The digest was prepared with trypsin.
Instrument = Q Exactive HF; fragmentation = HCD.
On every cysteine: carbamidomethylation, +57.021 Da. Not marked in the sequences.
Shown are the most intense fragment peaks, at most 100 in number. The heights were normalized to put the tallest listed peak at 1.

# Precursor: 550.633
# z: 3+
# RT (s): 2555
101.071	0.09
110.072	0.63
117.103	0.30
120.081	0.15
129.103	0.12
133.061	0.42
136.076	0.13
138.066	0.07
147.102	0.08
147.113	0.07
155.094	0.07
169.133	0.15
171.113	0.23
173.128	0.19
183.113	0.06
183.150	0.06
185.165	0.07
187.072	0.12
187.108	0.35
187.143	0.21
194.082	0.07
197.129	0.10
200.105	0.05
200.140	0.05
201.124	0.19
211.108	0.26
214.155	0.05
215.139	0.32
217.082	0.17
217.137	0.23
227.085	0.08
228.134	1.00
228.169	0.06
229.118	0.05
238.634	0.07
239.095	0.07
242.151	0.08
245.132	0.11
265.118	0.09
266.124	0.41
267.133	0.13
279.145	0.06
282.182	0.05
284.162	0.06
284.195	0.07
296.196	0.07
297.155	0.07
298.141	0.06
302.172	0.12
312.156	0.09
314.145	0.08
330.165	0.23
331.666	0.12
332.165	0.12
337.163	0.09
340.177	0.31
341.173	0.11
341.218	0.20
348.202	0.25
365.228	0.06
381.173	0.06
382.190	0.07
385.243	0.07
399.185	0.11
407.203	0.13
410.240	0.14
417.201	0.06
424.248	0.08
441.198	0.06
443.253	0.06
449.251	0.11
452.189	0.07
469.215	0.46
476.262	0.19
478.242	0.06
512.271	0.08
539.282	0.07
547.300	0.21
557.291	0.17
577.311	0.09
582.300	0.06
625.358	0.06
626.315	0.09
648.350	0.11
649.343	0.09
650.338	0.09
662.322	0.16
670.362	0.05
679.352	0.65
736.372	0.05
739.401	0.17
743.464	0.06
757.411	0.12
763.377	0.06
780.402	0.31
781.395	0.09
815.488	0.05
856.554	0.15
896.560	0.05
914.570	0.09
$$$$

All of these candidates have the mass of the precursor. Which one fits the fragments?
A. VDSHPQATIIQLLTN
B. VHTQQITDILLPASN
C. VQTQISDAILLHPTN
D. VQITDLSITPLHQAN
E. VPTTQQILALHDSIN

Answer D: VQITDLSITPLHQAN. The b and y ion matches total 1 for A, 1 for B, 2 for C, 11 for D and 2 for E.

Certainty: 99%
Peak labels:
| m/z | ion |
|---|---|
| 101.07 | imm(Q) |
| 110.07 | imm(H) |
| 133.06 | y1+ |
| 173.13 | internal-LS-CO |
| 183.11 | internal-LS-H2O |
| 187.07 | y2-NH3+ |
| 187.14 | internal-IT-CO |
| 197.13 | internal-IT-H2O |
| 200.11 | internal-QA |
| 200.14 | a2+ |
| 201.12 | internal-LS |
| 211.11 | b2-NH3+ |
| 214.16 | internal-QI-CO |
| 215.14 | internal-IT |
| 217.08 | internal-TD |
| 228.13 | b2+ |
| 229.12 | internal-DL |
| 242.15 | internal-QI |
| 266.12 | internal-HQ |
| 284.16 | internal-SIT-H2O |
| 302.17 | internal-SIT |
| 312.16 | internal-ITD-H2O |
| 314.15 | y3-H2O+ |
| 330.17 | internal-ITD |
| 331.67 | y6-NH3++ |
| 337.16 | internal-HQA |
| 340.18 | y6++ |
| 341.22 | b3+ |
| 348.20 | internal-PLH |
| 382.19 | y7-NH3++ |
| 417.20 | internal-TDLS |
| 443.25 | internal-ITDL |
| 449.25 | internal-TPLH |
| 452.19 | y4-NH3+ |
| 469.22 | y4+ |
| 476.26 | internal-PLHQ |
| 539.28 | b5-H2O+ |
| 547.30 | y10++ |
| 557.29 | b5+ |
| 582.30 | y5+ |
| 662.32 | y6-NH3+ |
| 679.35 | y6+ |
| 739.40 | b7-H2O+ |
| 757.41 | b7+ |
| 763.38 | y7-NH3+ |
| 780.40 | y7+ |